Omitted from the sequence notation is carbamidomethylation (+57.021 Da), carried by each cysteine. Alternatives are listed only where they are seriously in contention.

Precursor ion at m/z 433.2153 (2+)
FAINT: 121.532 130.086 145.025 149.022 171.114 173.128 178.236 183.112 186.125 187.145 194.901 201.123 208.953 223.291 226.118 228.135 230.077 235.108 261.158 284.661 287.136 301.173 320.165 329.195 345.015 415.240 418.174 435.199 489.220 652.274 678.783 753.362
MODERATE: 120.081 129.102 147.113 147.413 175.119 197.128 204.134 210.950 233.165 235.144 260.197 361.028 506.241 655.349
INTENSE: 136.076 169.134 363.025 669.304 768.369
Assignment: PVYAMER [very strong, 99%]
Mods: none
Elemental formula: C38H60N10O11S
Theoretical neutral mass: 864.4164 Da
Error: -0.4 ppm
Intensity explained: 57%
Bond coverage: 5 of 6
Marked peaks: 669.304 [y5], 169.134 [a2], 768.369 [y6], 136.076 [imm Y], 506.241 [y4], 175.119 [y1], 197.128 [b2], 287.136 [y2-NH3], 652.274 [y5-NH3], 418.174 [y3-NH3], 435.199 [y3], 235.108 [YA internal]

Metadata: The study's record names Spodoptera frugiperda and Trichoplusia ni. Sample details: strain: High Five; material: cells; extract: tryptic peptides, high pH reversed-phase prefractionated; method: MaxQuant Andromeda peak list, HCD FTMS. Protein cleavage by trypsin. Fragment peaks have been charge-reduced to 1+ wherever their charge could be determined.